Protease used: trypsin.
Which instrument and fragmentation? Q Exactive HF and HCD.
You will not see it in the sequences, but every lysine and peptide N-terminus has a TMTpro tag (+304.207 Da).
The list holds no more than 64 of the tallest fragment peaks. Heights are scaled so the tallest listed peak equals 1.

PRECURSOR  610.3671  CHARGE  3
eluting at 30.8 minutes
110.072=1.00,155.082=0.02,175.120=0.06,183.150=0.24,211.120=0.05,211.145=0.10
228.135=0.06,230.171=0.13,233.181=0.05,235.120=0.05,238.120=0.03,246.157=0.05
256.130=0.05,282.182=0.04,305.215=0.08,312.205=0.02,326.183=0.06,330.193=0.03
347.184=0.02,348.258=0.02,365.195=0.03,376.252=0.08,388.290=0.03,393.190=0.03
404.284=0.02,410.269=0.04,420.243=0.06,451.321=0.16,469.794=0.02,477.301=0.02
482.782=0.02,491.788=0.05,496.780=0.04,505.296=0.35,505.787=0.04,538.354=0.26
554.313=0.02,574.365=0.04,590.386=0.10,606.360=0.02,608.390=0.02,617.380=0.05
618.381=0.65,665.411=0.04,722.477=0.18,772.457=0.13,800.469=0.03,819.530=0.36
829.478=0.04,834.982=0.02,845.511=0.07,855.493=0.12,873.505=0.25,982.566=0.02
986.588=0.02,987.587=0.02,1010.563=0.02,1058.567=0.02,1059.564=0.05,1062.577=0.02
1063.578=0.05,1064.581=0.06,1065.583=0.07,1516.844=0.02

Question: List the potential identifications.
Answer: AELPGTHPLASK (prob. 0.99)

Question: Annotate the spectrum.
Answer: 451.32 y1+; 538.35 y2+; 722.48 y4+; 819.53 y5+; 410.27 y5++; 606.36 y9++; 376.25 b1+; 505.30 b2+; 618.38 b3+; 772.46 b5+; 873.51 b6+; 1010.56 b7+; 505.79 b7++; 554.31 b8++; 469.79 y6-H2O++; 855.49 b6-H2O+; 496.78 b7-H2O++; 348.26 a1+; 477.30 a2+; 590.39 a3+; 845.51 a6+; 982.57 a7+; 155.08 internal PG; 183.15 internal LP-CO; 211.15 internal LP; 235.12 internal HP; 238.12 internal PGT-H2O; 256.13 internal PGT; 282.18 internal PLA; 393.19 internal PGTH; 110.07 imm. H; 305.22 cleaved tag

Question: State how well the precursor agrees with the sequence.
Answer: With a calculated m/z of 610.3641, the error comes to +5.0 ppm.

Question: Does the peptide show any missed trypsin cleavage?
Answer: None.

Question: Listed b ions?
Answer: b1, b2, b3, b5, b6, b7 and b8.

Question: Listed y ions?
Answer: y1, y2, y4, y5 and y9.